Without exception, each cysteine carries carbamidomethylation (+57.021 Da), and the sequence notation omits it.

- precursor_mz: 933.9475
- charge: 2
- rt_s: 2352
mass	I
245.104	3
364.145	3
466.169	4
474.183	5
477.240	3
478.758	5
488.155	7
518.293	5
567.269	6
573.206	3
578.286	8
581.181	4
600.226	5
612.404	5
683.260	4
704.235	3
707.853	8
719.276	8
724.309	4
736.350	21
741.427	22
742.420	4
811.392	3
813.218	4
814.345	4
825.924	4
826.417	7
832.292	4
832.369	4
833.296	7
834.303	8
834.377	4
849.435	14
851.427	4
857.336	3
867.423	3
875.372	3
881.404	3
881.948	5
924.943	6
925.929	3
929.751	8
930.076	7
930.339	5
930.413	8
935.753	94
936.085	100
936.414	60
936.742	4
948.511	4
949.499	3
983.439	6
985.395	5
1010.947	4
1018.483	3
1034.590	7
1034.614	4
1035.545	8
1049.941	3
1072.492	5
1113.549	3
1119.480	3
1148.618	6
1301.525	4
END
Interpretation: SEQEGSTLSVISATSSAGR (prob. 99%)
PTMs: none | Bond coverage: 9 of 18 | Protein match: AP-5 complex subunit zeta-1 (AP5Z1, O43299) | Residues: 267-285
Annotated peaks: 736.350: y8, 849.435: y9, 578.286: y6, 719.276: b7, 1035.545: y11, 1148.618: y12, 924.943: parent-H2O++, 600.226: b6-H2O, 474.183: b4, 825.924: y17++, 814.345: b8-H2O, 832.369: b8, 948.511: y10, 477.240: y5, 1113.549: b11-H2O, 1018.483: b10

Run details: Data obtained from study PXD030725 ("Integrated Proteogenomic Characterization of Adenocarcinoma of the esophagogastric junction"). The sample was sourced from Homo sapiens. Sample details: material: esophagogastric junction tissue. Digested with trypsin. Acquisition instrument: autoflex.